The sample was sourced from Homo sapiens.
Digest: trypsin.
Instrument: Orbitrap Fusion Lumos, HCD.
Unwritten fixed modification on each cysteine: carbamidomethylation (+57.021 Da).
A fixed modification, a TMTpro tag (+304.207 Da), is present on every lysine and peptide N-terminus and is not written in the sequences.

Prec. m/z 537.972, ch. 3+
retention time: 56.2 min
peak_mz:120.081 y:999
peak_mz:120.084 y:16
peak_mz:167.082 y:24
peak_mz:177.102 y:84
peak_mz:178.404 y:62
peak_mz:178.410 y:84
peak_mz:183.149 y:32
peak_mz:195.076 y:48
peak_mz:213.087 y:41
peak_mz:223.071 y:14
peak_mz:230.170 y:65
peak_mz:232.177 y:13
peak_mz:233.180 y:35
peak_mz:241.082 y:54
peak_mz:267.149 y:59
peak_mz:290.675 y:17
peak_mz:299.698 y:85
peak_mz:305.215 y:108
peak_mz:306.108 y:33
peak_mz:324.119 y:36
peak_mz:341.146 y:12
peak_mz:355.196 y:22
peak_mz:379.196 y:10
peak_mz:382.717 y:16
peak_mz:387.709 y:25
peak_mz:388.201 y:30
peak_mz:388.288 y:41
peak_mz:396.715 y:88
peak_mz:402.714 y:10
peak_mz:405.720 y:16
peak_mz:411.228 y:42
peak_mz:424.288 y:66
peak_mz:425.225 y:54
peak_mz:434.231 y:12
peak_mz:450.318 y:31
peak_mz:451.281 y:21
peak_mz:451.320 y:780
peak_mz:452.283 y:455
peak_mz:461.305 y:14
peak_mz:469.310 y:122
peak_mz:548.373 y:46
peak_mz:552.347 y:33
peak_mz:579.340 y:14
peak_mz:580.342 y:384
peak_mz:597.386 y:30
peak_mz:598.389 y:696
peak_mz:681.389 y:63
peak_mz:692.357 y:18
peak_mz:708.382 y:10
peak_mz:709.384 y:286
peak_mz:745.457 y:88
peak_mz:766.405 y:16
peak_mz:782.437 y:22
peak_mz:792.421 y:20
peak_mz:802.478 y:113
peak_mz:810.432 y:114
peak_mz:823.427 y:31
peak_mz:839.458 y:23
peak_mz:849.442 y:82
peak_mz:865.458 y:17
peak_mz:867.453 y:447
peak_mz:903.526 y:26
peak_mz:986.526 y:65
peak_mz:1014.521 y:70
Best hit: FQETGFFK (very high, 99%)
Modified residues: only the fixed ones | Protein: STAM-binding protein (STAMBP, O95630) | Protein positions: 371-378 | Order not fixed by the main ion series: none
What each peak is:
| m/z | ion |
|---|---|
| 451.320 | y1 |
| 598.389 | y2 |
| 299.698 | y2^2 |
| 745.457 | y3 |
| 802.478 | y4 |
| 903.526 | y5 |
| 452.283 | b1 |
| 580.342 | b2 |
| 709.384 | b3 |
| 810.432 | b4 |
| 867.453 | b5 |
| 1014.521 | b6 |
| 692.357 | b3-NH3 |
| 792.421 | b4-H2O |
| 849.442 | b5-H2O |
| 424.288 | a1 |
| 552.347 | a2 |
| 681.389 | a3 |
| 782.437 | a4 |
| 839.458 | a5 |
| 986.526 | a6 |
| 120.081 | imm. F |
| 305.215 | whole tag |